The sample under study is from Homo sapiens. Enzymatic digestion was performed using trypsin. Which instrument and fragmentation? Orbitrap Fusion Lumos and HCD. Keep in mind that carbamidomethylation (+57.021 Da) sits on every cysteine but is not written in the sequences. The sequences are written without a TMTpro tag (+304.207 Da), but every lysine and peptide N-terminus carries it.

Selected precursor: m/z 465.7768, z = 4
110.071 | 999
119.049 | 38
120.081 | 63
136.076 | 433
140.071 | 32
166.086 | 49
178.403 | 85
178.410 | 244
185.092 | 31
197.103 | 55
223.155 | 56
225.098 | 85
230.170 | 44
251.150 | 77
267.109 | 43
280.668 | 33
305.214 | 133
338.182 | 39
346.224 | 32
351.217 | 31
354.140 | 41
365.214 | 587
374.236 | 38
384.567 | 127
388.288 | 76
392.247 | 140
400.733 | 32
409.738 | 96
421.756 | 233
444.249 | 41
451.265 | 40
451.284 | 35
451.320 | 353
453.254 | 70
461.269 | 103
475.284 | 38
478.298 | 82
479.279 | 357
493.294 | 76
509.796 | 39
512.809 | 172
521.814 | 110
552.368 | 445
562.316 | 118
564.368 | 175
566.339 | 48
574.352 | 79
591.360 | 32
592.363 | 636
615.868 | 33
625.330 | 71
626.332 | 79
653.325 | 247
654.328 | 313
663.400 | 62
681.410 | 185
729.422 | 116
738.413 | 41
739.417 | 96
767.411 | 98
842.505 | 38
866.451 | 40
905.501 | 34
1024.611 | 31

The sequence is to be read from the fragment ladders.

The precursor at m/z 465.7768, charge 4+, has a neutral mass of 1859.078 Da.

From the C-terminus, the y series, with water plus one proton (19.018) as its origin:
y1 451.320: +432.302 = K(+304.21)
y2 552.368: +101.048 = T
y3 681.410: +129.042 = E
y5 905.501: +224.091 = a mass that would fit H + S
From the end of the y ladder to the whole peptide (MH+): 954.58 = an unresolved gap

b ions, from the N-terminus, starting at a proton (1.007):
b1 392.247: +391.240 = S with the terminal +304.21
b2 479.279: +87.032 = S
b3 592.363: +113.084 = L/I
b4 729.422: +137.059 = H
b5 842.505: +113.083 = L/I

Between the cleavages of b 842.505 and y 905.501, by the precursor mass: 113.09 = L/I

Together the steps give SSLHLL[gap 224.091]ETK, with each open stretch written as its mass. L is written for L/I.

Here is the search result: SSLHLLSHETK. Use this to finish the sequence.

224.091 = SH (calculated 224.091)
Total: 1859.076 Da calculated, 1859.078 Da from the precursor.

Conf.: 0.99
Ion assignments: imm. H (110.071), internal-SH-CO (197.103), internal-LH-CO (223.155), internal-SH (225.098), internal-LH (251.150), internal-HE (267.109), cleaved tag (305.214), internal-SLH (338.182), internal-SHE (354.140), b4++ (365.214), b1 (392.247), y4-H2O++ (400.733), y4++ (409.738), b5++ (421.756), y5-H2O++ (444.249), internal-SLHL (451.265), a2 (451.284), y1 (451.320), y5++ (453.254), b6++ (478.298), b2 (479.279), y6++ (509.796), b7-H2O++ (512.809), b7++ (521.814), y2 (552.368), a3 (564.368), y7++ (566.339), b3-H2O (574.352), b3 (592.363), y3-H2O (663.400), y3 (681.410), b4 (729.422), b5 (842.505), y5 (905.501), b7-H2O (1024.611)